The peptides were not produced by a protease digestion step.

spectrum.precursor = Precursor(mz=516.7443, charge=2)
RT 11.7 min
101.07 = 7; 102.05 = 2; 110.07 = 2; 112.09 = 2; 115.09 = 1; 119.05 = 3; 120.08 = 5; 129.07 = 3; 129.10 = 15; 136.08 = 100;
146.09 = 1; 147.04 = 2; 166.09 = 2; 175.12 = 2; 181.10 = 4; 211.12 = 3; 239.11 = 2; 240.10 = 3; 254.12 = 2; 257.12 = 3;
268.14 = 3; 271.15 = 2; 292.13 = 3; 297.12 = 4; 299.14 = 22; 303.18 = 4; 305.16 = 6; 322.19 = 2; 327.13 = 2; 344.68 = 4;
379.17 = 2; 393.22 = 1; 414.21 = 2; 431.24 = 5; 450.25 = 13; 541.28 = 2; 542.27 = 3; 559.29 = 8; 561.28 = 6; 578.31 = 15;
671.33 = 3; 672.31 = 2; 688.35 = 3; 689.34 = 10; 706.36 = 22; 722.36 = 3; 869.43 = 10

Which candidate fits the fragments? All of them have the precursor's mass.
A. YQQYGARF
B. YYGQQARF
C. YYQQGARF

The answer is C.

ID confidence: 90%
Explained peaks: 166.09 -> y1 +F, 322.19 -> y2 +R, 393.22 -> y3 +A, 450.25 -> y4 +G, 578.31 -> y5 +Q, 706.36 -> y6 +Q, 869.43 -> y7 +Y, 327.13 -> b2 +YY, 305.16 -> y2-NH3, 561.28 -> y5-NH3, 689.34 -> y6-NH3, 299.14 -> a2, 129.07 -> internal GA, 257.12 -> internal QQ, 292.13 -> internal YQ, 101.07 -> Q immonium, 112.09 -> R-NH3 immonium, 120.08 -> F immonium, 136.08 -> Y immonium